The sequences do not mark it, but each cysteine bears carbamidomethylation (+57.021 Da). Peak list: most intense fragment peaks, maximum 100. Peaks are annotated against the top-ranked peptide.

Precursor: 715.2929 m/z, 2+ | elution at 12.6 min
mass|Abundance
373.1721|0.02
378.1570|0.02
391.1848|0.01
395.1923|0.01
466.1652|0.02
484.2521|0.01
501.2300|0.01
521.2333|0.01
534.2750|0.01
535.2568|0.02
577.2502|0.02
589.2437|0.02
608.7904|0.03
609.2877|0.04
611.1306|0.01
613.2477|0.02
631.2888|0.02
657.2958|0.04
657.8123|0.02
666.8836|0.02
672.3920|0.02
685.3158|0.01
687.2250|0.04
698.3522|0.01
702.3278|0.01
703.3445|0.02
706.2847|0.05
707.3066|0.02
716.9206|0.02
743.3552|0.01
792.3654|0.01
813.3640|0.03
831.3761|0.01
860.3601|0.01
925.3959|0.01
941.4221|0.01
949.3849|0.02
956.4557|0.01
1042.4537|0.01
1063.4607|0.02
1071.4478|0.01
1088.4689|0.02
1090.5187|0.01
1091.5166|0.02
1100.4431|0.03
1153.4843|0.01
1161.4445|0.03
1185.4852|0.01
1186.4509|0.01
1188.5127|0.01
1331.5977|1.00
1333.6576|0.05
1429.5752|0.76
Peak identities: 391.1848 -> y3 | 687.2250 -> y5 | 1186.4509 -> y9 | 373.1721 -> b3 | 501.2300 -> b4 | 743.3552 -> b6 | 589.2437 -> y5-H3PO4 | 702.3278 -> y6-H3PO4 | 831.3761 -> y7-H3PO4 | 1088.4689 -> y9-H3PO4 | 608.7904 -> y10-H3PO4²⁺ | 613.2477 -> b5-NH3 | 941.4221 -> b8-H3PO4 | 1185.4852 -> b10-H3PO4 | 706.2847 -> precursor-H2O²⁺ | 1429.5752 -> precursor | 609.2877 -> y10-H3PO4²⁺ M+1
Best match: DKEQELS(ph)EEDK
Certainty: 0.90
Competing matches: none found
Chemical formula: C54H89N14O29P
Calculated mass: 1428.5657 Da
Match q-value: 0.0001
Protein's organism: Homo sapiens

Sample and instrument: Species of origin: Homo sapiens. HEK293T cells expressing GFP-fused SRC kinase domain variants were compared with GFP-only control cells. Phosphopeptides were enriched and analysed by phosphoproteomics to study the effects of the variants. Sample details: strain: HEK293T; material: cell lysate; extract: TiO2 phosphopeptide enrichment. For digestion, trypsin was used.